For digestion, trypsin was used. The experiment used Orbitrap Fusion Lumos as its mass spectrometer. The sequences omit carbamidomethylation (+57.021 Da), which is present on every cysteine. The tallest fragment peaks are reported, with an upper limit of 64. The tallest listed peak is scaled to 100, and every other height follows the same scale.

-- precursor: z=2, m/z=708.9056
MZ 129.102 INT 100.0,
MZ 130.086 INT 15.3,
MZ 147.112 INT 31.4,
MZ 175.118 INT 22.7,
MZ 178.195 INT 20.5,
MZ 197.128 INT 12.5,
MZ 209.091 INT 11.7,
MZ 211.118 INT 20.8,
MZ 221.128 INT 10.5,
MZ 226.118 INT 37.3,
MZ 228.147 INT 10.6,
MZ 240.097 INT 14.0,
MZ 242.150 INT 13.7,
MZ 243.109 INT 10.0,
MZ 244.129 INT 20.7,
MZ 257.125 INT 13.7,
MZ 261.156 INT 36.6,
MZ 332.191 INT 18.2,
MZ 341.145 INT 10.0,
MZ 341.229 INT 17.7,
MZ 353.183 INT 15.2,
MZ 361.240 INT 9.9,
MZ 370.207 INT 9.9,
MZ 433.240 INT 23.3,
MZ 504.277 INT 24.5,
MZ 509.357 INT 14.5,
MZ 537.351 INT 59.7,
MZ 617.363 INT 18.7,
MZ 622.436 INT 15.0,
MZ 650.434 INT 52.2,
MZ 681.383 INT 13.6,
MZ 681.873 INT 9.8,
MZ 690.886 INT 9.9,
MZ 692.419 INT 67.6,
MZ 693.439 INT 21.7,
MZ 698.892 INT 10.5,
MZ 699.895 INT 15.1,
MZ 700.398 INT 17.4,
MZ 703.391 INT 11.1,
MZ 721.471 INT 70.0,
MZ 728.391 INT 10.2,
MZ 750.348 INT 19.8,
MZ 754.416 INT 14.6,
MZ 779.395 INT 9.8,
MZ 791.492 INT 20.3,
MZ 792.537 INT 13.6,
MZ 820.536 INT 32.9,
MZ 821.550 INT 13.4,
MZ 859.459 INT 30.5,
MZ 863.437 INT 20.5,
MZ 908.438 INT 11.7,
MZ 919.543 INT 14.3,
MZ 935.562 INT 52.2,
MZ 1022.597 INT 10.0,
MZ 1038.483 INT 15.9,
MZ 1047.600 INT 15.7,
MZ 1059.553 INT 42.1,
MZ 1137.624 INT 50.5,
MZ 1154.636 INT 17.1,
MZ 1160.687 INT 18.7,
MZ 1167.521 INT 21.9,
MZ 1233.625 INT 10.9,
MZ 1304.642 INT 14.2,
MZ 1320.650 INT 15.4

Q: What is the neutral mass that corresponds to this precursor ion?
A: Multiplying (m/z − 1.00728) by 2 gives a neutral mass of 1415.797 Da.

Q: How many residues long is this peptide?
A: Residue count: 12.

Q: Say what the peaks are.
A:
| m/z | ion |
|---|---|
| 175.118 | y1 |
| 692.419 | y6 |
| 791.492 | y7 |
| 919.543 | y8 |
| 1047.600 | y9 |
| 1160.687 | y10 |
| 257.125 | b2 |
| 370.207 | b3 |
| 240.097 | b2-NH3 |
| 353.183 | b3-NH3 |
| 699.895 | prec-H2O 2+ |
| 700.398 | prec-NH3 2+ |

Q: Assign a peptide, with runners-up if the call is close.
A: QQLQQVPGLLHR, 99%
Probable co-eluting peptide: ARIPVIAVDSDKNQLATANK, 3+, precursor 708.73. Ions: y1 147.112, b2 228.147, y2 261.156, y3 332.191, b3 341.229, y4 433.240, y5 504.277, b5 537.351, y6 617.363, b6 650.434, b7 721.471, b8 820.536, y8 859.459, b9 935.562, b10 1022.597, b11 1137.624, y12 1304.642